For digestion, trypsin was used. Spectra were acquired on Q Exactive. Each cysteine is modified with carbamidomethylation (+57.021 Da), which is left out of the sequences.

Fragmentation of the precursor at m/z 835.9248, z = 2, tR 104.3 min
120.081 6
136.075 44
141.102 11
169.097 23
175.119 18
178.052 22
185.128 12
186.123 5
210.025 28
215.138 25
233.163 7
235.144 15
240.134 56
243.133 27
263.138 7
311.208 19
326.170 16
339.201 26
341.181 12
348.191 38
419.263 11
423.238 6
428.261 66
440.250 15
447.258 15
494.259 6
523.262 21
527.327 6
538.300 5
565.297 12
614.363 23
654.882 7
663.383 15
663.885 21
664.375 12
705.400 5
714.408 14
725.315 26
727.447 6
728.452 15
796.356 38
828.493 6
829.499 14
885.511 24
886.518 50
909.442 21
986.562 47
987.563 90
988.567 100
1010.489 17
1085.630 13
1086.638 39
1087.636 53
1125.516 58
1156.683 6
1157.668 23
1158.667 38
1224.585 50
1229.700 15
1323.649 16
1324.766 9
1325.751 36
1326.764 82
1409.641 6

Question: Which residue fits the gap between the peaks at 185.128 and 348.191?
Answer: Subtraction gives 163.063, which matches the residue mass of tyrosine (Y) (163.063).

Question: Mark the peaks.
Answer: y10 = 1125.516, y11 = 1224.585, Y immonium = 136.075, b3 = 348.191, y7 = 796.356, y6 = 725.315, y4 = 523.262, y8 = 909.442, y1 = 175.119, y9 = 1010.489, y12 = 1323.649, b4 = 447.258, b2 = 185.128, a4 = 419.263

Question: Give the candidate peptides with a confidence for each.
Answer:
1) ALYVVDTLASDQGYR - 99%
Further peaks fit a co-eluting peptide: ELTPAAVTGTLSVPVGR, charge 2, m/z 834.47; its peaks: b2 = 243.133, y4 = 428.261, y5 = 527.327, y6 = 614.363, y7 = 727.447, y8 = 828.493, y9 = 885.511, y10 = 986.562, y11 = 1085.630